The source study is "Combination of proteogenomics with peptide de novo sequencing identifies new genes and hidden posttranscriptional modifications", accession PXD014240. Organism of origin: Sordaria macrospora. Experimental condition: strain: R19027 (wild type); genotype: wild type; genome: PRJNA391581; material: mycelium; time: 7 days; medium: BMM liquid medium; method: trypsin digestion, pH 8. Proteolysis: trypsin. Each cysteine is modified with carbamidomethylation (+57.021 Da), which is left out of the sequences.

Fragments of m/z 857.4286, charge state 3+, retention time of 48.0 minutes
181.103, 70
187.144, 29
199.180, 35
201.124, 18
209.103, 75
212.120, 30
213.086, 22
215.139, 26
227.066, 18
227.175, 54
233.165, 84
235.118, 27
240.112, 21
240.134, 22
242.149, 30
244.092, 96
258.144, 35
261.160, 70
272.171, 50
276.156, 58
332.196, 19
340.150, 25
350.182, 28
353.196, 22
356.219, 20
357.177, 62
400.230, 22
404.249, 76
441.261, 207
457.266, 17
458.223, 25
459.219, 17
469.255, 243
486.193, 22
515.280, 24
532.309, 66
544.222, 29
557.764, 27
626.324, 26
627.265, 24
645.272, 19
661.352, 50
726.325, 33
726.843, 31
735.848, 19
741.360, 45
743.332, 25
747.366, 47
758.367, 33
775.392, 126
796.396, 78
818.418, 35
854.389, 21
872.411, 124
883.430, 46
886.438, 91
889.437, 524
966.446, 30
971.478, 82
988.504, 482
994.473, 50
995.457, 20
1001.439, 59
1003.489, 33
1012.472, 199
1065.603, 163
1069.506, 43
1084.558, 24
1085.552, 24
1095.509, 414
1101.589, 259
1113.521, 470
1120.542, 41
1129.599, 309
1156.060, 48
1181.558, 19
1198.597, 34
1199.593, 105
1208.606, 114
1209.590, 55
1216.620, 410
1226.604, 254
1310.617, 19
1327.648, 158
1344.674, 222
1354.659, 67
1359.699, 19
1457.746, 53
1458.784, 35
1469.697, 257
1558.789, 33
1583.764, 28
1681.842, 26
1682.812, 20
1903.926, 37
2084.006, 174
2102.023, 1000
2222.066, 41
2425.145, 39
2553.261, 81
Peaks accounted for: 276.156 (y2) | 404.249 (y3) | 532.309 (y4) | 661.352 (y5) | 775.392 (y6) | 889.437 (y7) | 988.504 (y8) | 1101.589 (y9) | 1216.620 (y10) | 1344.674 (y11) | 1457.746 (y12) | 1903.926 (y16) | 2102.023 (y18) | 261.160 (b2) | 332.196 (b3) | 469.255 (b4) | 796.396 (b7) | 883.430 (b8) | 1012.472 (b9) | 1113.521 (b10) | 1226.604 (b11) | 1354.659 (b12) | 1469.697 (b13) | 1681.842 (b15) | 258.144 (y2-H2O) | 515.280 (y4-NH3) | 758.367 (y6-NH3) | 872.411 (y7-NH3) | 971.478 (y8-NH3) | 1084.558 (y9-NH3) | 1198.597 (y10-H2O) | 1199.593 (y10-NH3) | 1327.648 (y11-NH3) | 2084.006 (y18-H2O) | 2222.066 (y19-NH3) | 1095.509 (b10-H2O) | 233.165 (a2) | 441.261 (a4) | 187.144 (internal TL-CO) | 209.103 (internal AH) | 215.139 (internal TL) | 235.118 (internal HP) | 242.149 (internal LQ) | 244.092 (internal QD) | 357.177 (internal LQD) | 458.223 (internal TLQD) | 486.193 (internal NNEQ) | 544.222 (internal PTESE) | 645.272 (internal PTESET) | 1085.552 (y9-NH3 iso1)
ID: FLAHPTESETLQDLVNNEQKEK (very high, 99%)
PTMs: none | Formula: C111H176N30O40 | Precursor error: -0.8 ppm | Bonds covered: 18 of 21 | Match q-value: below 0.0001 | Protein's organism: Sordaria macrospora | Stretches of unproven order: F1-L2, P5-T6, E21-K22